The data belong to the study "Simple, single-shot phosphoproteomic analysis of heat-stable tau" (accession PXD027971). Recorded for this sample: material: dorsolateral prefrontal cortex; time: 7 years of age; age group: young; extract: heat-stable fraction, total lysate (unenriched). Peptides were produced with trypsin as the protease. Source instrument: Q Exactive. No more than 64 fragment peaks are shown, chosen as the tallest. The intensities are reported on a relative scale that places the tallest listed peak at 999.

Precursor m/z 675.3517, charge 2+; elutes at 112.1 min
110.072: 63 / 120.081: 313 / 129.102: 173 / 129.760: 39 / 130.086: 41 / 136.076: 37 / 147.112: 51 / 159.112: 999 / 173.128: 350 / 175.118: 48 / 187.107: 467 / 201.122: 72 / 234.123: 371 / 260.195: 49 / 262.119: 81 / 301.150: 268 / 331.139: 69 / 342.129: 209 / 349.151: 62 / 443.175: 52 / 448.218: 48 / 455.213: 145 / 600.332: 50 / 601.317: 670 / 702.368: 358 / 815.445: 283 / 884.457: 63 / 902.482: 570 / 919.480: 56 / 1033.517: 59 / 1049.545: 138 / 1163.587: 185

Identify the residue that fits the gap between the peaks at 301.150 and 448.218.
With a residue mass of 147.068, phenylalanine (F) matches the gap of 147.068.

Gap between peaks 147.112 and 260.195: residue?
It works out to 113.083, which fits leucine or isoleucine (L/I) (residue mass 113.084).

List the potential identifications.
{"SVNFSLTPN[Deamidated]EIK": "95%"}

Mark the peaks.
y1+: 147.112
y2+: 260.195
y5+: 601.317
y6+: 702.368
y7+: 815.445
y8+: 902.482
y9+: 1049.545
y10+: 1163.587
b2+: 187.107
b3+: 301.150
b4+: 448.218
y1-H2O+: 129.102
y1-NH3+: 130.086
y8-H2O+: 884.457
a2+: 159.112
SL-CO internal: 173.128
SL internal: 201.122
NF-CO internal: 234.123
NF internal: 262.119
NFS-H2O internal: 331.139
PN[Deamidated]E internal: 342.129
NFS internal: 349.151
TPN[Deamidated]E internal: 443.175
PN[Deamidated]EI internal: 455.213
Imm-F: 120.081

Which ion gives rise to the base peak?
m/z 159.112 is due to a2+, that is, the first 2 residues (SV), charge 1+, minus CO.

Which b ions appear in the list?
b2, b3 and b4.

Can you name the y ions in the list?
y1, y2, y5, y6, y7, y8, y9 and y10.